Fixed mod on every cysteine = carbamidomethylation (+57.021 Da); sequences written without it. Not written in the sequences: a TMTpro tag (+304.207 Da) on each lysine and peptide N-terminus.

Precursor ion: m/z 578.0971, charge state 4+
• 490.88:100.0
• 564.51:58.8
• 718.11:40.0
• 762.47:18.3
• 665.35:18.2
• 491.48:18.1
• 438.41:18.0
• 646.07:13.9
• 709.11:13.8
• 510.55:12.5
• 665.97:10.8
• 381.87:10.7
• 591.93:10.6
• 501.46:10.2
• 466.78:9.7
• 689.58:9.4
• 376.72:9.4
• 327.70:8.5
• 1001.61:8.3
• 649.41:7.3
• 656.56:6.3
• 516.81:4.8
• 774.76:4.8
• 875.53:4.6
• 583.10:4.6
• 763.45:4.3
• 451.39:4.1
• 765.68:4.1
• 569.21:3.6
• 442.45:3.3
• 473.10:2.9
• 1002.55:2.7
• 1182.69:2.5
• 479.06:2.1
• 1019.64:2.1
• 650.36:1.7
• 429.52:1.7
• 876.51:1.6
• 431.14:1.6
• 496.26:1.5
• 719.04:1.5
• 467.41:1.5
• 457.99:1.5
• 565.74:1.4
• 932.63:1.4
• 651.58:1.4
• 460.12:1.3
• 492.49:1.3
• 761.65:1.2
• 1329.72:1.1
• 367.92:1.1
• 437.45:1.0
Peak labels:
490.88 → y3++
564.51 → y4++
718.11 → y7++
762.47 → b4
665.35 → b9++
438.41 → b5++
646.07 → y5++
709.11 → y7-H2O++
510.55 → b7++
381.87 → b4++
591.93 → b8++
501.46 → b7-H2O++
466.78 → b6++
689.58 → y6++
1001.61 → b7-H2O
649.41 → b3
656.56 → b9-H2O++
516.81 → y8+++
774.76 → y8++
875.53 → b5
583.10 → b8-H2O++
763.45 → b4 13C
451.39 → y1
765.68 → y8-H2O++
442.45 → y2++
1182.69 → b8
479.06 → y7+++
1019.64 → b7
650.36 → b3 13C
876.51 → b5 13C
932.63 → b6
1329.72 → b9
Proposed sequence: TENLLGSYFPKK
Conf.: firm, 99%
Mods: only the fixed ones | Theoretical neutral mass: 2308.3613 Da | Matched intensity: 85% | Bond coverage: 9 of 11 | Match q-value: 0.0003 | Protein match: Proteasome activator complex subunit 1 (PSME1, Q06323) | Residues: 25-36 | Taxon: Homo sapiens | Precursor neutral mass: 2308.359 Da

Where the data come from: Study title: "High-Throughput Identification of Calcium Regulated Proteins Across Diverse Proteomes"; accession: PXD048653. Sample organism: Homo sapiens. HEK293T lysate mixed with EGTA, CaCl2, MgCl2 or both, heated 42-62 °C, soluble fraction collected; reduced, alkylated, SP3 cleanup, LysC/trypsin digestion, TMTpro labelling, fractionation; Orbitrap Eclipse LC-MS/MS. Cleaved with trypsin. Which instrument and fragmentation? Orbitrap Eclipse and CID. Expect fragment mass errors of up to 0.5 m/z.